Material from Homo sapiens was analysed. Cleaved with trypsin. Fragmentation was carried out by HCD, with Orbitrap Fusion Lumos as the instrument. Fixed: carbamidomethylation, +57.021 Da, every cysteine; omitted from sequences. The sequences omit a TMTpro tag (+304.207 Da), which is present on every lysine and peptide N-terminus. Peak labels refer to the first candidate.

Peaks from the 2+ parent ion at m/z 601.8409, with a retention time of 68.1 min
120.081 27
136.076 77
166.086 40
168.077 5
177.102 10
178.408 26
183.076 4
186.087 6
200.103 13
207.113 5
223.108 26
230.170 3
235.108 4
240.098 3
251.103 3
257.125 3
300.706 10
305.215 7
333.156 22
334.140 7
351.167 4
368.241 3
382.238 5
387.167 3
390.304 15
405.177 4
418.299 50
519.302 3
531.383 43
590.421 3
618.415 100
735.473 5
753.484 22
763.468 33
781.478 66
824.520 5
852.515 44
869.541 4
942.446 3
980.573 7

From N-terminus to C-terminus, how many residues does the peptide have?
It has 8 residues.

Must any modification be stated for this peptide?
No modifications to list.

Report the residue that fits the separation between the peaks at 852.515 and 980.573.
Spacing 128.058 -> glutamine (Q), residue mass 128.059.

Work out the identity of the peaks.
[(618.415, "b3"), (136.076, "Imm-Y"), (781.478, "b4"), (418.299, "b1"), (852.515, "b5"), (531.383, "b2"), (166.086, "y1"), (763.468, "b4-18"), (120.081, "Imm-F"), (223.108, "y2"), (753.484, "a4"), (333.156, "y3-18"), (390.304, "a1"), (200.103, "internal-AQ"), (305.215, "intact tag"), (980.573, "b6"), (334.140, "y3-17"), (186.087, "internal-QG"), (824.520, "a5"), (207.113, "internal-YA-28"), (235.108, "internal-YA"), (351.167, "y3"), (405.177, "y4-17"), (257.125, "internal-AQG"), (251.103, "internal-SY"), (590.421, "a3")]

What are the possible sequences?
IISYAQGF
Estimated confidence: very high

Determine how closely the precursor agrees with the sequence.
The error is +0.4 ppm, given a calculated m/z of 601.8407.